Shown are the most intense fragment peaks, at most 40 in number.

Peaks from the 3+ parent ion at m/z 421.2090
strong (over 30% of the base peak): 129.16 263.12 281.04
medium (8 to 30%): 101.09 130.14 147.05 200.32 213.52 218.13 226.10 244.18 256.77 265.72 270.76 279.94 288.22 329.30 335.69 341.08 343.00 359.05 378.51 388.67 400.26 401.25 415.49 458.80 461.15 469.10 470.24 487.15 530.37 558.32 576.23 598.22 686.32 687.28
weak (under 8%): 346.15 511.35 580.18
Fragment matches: 147.05 -> y(1); 218.13 -> y(2); 346.15 -> y(3); 461.15 -> y(4); 576.23 -> y(5); 388.67 -> y(7)^2; 400.26 -> b(3); 487.15 -> b(4); 244.18 -> b(4)^2; 686.32 -> b(6); 458.80 -> b(8)^2; 687.28 -> y(6)-NH3; 470.24 -> b(4)-NH3; 270.76 -> b(5)-H2O^2; 129.16 -> a(1) or y(1)-H2O; 558.32 -> b(5) or b(10)^2; 415.49 -> precursor-H2O^3
Sequence: RKDSAQDDQAK
Match probability: 99%
Elemental formula: C49H84N18O21
Calculated monoisotopic mass: 1260.6058 Da
Mass error: -0.5 ppm
Bonds covered: 7 of 10
Measured neutral mass: 1260.605 Da
Residues the ladder does not order: R1-D3, A5-Q6

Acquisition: Protease used: trypsin. The peptides were measured on Orbitrap Fusion Lumos. Expect fragment mass errors of up to 0.5 m/z.